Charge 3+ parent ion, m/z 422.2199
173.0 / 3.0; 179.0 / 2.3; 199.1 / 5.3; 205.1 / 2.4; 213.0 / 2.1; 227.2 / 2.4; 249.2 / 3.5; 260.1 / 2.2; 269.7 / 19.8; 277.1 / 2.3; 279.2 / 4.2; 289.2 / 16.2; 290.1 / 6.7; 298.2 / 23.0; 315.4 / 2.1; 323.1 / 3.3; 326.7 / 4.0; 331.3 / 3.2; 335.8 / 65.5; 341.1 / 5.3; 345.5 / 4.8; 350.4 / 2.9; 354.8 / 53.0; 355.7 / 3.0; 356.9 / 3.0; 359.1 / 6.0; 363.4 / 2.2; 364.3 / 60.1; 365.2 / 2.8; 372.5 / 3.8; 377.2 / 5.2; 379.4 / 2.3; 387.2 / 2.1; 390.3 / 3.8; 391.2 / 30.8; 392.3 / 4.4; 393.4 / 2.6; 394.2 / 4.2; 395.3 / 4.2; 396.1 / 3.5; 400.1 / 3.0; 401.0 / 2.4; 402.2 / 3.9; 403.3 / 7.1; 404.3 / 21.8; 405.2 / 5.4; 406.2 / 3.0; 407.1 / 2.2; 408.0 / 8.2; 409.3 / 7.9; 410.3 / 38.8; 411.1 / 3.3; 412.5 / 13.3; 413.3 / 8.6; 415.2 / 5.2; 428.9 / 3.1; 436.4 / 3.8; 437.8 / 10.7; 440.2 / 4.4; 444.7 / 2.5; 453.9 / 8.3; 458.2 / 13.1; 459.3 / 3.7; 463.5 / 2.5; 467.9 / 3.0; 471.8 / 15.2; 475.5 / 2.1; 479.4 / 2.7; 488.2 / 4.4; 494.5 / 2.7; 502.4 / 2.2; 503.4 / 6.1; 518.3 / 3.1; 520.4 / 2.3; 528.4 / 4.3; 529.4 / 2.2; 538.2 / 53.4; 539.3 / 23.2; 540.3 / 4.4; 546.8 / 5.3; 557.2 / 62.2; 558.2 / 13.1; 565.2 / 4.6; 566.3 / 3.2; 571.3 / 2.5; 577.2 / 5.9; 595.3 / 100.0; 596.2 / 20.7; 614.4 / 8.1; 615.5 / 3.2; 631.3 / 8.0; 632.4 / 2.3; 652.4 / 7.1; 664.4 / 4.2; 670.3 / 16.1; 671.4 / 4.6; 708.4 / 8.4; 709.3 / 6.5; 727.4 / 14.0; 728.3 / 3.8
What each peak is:
391.2 → y3
538.2 → y4
269.7 → y4++
595.3 → y5
298.2 → y5++
708.4 → y6
354.8 → y6++
404.3 → y7++
453.9 → y8++
173.0 → b2
260.1 → b3
359.1 → b4
458.2 → b5
557.2 → b6
670.3 → b7
335.8 → b7++
727.4 → b8
364.3 → b8++
437.8 → b9++
392.3 → y3 M+1
459.3 → b5 M+1
558.2 → b6 M+1
596.2 → y5 M+1
671.4 → b7 M+1
728.3 → b8 M+1
Proposed sequence: DGSVVVLGFTDR - 0.99
PTMs: none
Formula: C55H89N15O19
Precursor mass error: -6.4 ppm
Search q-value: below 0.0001

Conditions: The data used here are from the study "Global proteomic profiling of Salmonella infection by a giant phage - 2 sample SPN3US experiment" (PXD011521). The proteins underwent trypsin digestion. Measurements were performed with LTQ Orbitrap Velos as the instrument. Fragment masses are of low resolution, good to about 0.5 m/z.